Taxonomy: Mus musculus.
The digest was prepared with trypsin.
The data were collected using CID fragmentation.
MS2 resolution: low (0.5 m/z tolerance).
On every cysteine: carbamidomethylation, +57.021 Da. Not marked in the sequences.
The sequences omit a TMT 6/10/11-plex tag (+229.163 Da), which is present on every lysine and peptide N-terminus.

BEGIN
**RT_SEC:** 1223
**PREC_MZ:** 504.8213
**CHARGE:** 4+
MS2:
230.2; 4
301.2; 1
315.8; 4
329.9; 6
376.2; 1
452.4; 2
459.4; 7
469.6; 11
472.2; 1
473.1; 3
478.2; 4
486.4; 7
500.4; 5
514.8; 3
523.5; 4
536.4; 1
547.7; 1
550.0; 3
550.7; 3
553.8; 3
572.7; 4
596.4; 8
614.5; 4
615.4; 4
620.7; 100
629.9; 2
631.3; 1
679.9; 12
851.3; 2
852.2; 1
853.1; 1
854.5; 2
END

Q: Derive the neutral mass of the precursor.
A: It is 2015.256 Da, since (m/z − 1.00728) × 4 gives that value.

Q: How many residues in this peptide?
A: Peptide length = 10 residues.

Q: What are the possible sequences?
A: AKPSEQPSKK (99%)

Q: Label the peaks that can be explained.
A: y8++ (679.9); y4++ (459.4); b5++ (486.4); b2++ (329.9); precursor-H2O++++ (500.4); y5++ (523.5); b6++ (550.7)

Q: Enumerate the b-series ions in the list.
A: b2, b5 and b6.

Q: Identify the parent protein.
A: WASH complex subunit 2 (Washc2, Q6PGL7), residues 597 to 606.

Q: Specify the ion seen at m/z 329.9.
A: m/z 329.9 is identified as b2++, representing the first 2 residues (AK), charge 2+.